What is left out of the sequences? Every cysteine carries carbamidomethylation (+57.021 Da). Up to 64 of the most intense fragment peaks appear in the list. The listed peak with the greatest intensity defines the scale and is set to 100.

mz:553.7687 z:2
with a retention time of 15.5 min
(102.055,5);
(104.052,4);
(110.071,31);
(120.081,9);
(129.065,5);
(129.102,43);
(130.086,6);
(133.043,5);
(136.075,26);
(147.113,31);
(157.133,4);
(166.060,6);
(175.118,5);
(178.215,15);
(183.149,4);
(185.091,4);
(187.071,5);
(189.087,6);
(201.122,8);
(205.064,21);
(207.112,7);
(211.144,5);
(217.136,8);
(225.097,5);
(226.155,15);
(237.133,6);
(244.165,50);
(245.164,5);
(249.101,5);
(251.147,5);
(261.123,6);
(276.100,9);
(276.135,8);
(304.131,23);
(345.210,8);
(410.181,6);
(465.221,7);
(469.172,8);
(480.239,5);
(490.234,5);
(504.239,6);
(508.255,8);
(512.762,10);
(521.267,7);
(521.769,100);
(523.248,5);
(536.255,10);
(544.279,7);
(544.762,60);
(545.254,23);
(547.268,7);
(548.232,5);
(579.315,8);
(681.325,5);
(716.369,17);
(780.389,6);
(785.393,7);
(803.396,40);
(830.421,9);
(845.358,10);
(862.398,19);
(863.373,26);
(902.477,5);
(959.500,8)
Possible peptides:
1. M[Oxidation]GVSHSFTPK - firm, 99%
Modified residues: oxidation on M1 | Formula: C48H75N13O15S | Calculated monoisotopic mass: 1105.5226 Da | Matched intensity: 67% | Bond coverage: 8 of 9 | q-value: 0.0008 | Specificity: one end was not made by the enzyme | Order not fixed by the main ion series: S6-F7
Annotation: 104.052: imm(M), 110.071: imm(H), 120.081: imm(F), 129.102: y1-18, 130.086: y1-17, 147.113: y1, 205.064: b2, 225.097: int(SH), 226.155: y2-18, 244.165: y2, 245.164: y2 iso1, 276.135: a3, 304.131: b3, 345.210: y3, 480.239: y9^2, 521.769: precursor-64^2, 544.762: precursor-18^2, 545.254: precursor-17^2, 579.315: y5, 716.369: y6, 785.393: y7-18, 803.396: y7, 845.358: b8-18, 863.373: b8, 902.477: y8, 959.500: y9

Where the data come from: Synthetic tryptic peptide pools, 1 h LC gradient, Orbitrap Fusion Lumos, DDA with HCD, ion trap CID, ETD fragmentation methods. Sample conditions: run type: standard; material: synthetic tryptic peptide pool. Fragmentation method: HCD. The peptides are synthetic standards.